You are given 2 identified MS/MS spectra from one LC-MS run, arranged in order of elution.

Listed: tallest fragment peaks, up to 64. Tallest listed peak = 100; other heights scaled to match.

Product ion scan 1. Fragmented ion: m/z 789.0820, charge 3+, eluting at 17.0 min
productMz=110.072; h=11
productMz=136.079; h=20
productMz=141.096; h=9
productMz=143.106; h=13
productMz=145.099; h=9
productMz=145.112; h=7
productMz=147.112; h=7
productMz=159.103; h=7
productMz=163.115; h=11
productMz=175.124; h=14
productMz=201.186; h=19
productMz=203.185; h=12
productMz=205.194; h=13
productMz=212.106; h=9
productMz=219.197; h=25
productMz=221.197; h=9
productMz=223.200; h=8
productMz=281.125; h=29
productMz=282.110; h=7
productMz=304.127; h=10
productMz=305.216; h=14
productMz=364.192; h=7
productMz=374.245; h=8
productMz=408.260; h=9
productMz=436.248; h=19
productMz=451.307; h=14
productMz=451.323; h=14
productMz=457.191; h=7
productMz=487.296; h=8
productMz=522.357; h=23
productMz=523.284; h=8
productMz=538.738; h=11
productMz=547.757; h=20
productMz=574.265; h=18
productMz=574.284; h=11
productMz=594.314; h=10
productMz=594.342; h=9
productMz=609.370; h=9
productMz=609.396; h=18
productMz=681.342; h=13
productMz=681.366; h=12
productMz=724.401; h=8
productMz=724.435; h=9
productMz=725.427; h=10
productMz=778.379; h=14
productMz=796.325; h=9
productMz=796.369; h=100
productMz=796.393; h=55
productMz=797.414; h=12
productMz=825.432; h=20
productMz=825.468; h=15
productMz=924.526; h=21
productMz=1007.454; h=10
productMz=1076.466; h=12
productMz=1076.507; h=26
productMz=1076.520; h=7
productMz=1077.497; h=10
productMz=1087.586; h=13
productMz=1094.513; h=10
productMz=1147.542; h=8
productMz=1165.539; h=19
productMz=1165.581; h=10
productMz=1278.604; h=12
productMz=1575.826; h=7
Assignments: {"451.323": "y1 +K[iTRAQ8plex]", "522.357": "y2 +A", "609.396": "y3 +S", "724.401": "y4 +D", "825.468": "y5 +T", "924.526": "y6 +V", "1087.586": "y7 +Y", "436.248": "b1 +[iTRAQ8plex]-M", "523.284": "b2 +S", "594.314": "b3 +A", "681.366": "b4 +S", "796.393": "b5 +D", "1094.513": "b8 +PNS", "1165.539": "b9 +A", "778.379": "b5-H2O", "1076.507": "b8-H2O", "1077.497": "b8-NH3", "1147.542": "b9-H2O", "408.260": "a1"}
Assignment: [iTRAQ8plex]-MSASDPNSAIYVTDSAK[iTRAQ8plex] [0.99]
Mass error: +6.3 ppm

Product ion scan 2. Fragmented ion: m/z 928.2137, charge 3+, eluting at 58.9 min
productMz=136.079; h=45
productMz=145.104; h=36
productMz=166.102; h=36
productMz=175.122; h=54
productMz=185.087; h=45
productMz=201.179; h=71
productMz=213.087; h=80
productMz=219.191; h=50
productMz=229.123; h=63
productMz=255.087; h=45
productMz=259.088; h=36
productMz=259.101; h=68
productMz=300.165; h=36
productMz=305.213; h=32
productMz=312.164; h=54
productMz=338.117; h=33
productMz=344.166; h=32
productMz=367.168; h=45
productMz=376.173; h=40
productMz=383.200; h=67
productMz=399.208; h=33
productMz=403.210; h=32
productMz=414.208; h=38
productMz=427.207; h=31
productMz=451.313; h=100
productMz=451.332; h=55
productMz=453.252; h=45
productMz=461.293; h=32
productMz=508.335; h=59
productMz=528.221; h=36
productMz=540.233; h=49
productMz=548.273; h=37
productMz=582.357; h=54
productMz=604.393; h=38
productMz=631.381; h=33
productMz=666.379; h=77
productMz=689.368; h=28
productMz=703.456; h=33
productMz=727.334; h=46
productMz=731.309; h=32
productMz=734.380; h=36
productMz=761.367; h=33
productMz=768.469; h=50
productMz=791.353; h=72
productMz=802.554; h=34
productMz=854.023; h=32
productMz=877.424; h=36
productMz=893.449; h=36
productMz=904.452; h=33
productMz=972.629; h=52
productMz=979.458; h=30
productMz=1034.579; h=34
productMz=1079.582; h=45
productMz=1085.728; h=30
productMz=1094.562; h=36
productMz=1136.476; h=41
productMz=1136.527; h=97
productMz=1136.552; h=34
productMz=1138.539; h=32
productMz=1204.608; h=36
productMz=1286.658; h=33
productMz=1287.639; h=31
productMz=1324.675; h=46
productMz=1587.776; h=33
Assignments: {"451.313": "y1 +K[iTRAQ8plex]", "582.357": "y2 +M", "768.469": "y4 +SV", "604.393": "b3 +[iTRAQ8plex]-VLS", "703.456": "b4 +V", "972.629": "b7 +VGL", "1085.728": "b8 +L", "1094.562": "y7-NH3", "305.213": "tag ion"}
Assignment: [iTRAQ8plex]-VLSVVGLLQDEVDPM[Oxidation]VSVMK[iTRAQ8plex] [0.90]
Mass error: +25.5 ppm

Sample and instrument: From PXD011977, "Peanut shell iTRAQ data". organism=Arachis hypogaea. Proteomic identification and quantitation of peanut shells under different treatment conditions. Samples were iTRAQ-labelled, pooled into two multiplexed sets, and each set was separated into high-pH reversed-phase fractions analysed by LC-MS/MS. Experimental condition: run type: fraction series; material: shell; extract: high-pH reversed-phase peptide fraction; itraq channels: mixed treatment conditions. Enzyme used for proteolysis: trypsin. Instrument | TripleTOF 5600.